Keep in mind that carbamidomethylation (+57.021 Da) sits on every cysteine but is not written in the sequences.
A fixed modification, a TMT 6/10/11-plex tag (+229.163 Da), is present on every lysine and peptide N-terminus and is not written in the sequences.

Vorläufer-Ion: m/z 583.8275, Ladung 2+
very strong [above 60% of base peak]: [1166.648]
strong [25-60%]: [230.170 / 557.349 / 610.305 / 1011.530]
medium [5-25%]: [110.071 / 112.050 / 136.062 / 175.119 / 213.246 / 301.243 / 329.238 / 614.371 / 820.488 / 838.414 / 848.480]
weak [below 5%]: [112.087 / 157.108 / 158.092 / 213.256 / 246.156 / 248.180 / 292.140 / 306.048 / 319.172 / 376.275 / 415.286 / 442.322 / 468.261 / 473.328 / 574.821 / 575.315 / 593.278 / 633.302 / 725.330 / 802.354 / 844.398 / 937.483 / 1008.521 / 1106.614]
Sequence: VIDGPHSGR
Match probability: 99%
Mods: only the fixed ones | Monoisotopic mass: 1165.6407 Da | Share of listed intensity explained: 77% | Bonds covered: 7 of 8 | Protein: Transcription elongation factor SPT5 (SUPT5H, O00267) | Residues: 602-610 | Taxon: Homo sapiens | Neutral mass: 1165.640 Da | Residues the ladder does not order: P5-H6
Identified fragments:
immonium H: 110.07
immonium R-NH3: 112.09
y1-H2O: 157.11
y1-NH3: 158.09
y1: 175.12
cleaved tag: 230.17
internal-GPH: 292.14
a1: 301.24
y3: 319.17
b1: 329.24
b2: 442.32
b7^2: 468.26
b3: 557.35
precursor-H2O^2: 574.82
precursor-NH3^2: 575.32
y6-NH3: 593.28
y6: 610.31
b4: 614.37
y7: 725.33
a6: 820.49
y8: 838.41
b6: 848.48
precursor: 1166.65

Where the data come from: Sample organism: Homo sapiens. Conditions of this sample: material: esophageal biopsy; multiplexed: Barrett's esophagus, paired adjacent normal and non-Barrett's control biopsies. The protease used was trypsin. Spectra from Q Exactive HF-X. The software merged each recognised isotope cluster into one peak at charge 1.